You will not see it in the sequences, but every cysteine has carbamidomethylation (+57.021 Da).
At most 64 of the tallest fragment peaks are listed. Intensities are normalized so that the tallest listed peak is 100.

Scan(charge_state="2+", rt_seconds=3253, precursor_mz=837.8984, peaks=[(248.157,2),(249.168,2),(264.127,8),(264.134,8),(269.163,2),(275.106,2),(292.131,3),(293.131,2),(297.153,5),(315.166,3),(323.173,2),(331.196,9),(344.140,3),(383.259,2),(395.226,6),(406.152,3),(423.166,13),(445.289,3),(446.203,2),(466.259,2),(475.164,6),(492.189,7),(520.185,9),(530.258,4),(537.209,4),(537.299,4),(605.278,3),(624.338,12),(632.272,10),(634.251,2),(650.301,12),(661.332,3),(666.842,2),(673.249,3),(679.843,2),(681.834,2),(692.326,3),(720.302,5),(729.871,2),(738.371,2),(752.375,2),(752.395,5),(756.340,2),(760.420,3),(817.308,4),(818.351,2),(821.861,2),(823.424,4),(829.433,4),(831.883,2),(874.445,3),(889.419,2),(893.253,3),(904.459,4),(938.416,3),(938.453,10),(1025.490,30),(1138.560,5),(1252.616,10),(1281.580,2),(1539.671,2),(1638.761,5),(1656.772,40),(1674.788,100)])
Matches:
1. QYMNLSDAQSAAFTK | 99%
PTMs: none | Formula: C72H111N19O25S | Monoisotopic mass: 1673.7719 Da | Error: +6.2 ppm | Explained intensity: 39% | Backbone bonds with an ion: 12 of 14 | Protein: Uncharacterized protein (SAMN05444388_102314, A0A1M5J024) | Residues: 57-71 | Protein's organism: Flavobacterium johnsoniae | Neutral mass: 1673.782 Da
Fragment ions:
248.16 y2
395.23 y3
466.26 y4
537.30 y5
624.34 y6
752.40 y7
823.42 y8
938.45 y9
1025.49 y10
1138.56 y11
1252.62 y12
692.33 y13 2+
292.13 b2
423.17 b3
537.21 b4
650.30 b5
275.11 b2-NH3
520.19 b4-NH3
632.27 b5-H2O
720.30 b6-NH3
264.13 a2
297.15 int NLS-H2O
315.17 int NLS
446.20 int MNLS

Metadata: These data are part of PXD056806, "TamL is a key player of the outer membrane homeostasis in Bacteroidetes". The sample comes from Flavobacterium johnsoniae. Outer membrane or OMV proteins digested by FASP with trypsin; nanoLC (C18 Aurora 25 cm, 60 min gradient) on timsTOF Pro with DDA-PASEF. Conditions of this sample: medium: CYE medium. Cleavage enzyme: trypsin. Acquisition instrument: timsTOF Pro.